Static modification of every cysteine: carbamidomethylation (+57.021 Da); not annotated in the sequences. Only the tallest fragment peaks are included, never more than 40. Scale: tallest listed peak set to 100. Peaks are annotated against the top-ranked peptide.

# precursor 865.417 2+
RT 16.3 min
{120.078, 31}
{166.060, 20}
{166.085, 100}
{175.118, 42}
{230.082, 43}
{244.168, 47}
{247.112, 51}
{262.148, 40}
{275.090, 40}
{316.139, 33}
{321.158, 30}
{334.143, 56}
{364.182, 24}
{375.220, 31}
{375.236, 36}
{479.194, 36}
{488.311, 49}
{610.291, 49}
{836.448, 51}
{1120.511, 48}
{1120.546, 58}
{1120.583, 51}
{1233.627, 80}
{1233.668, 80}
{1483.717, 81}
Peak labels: none made
Interpretation: no reliable match
Measured neutral mass: 1728.819 Da

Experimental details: The peptides result from digestion with trypsin. How were the ions fragmented? By HCD.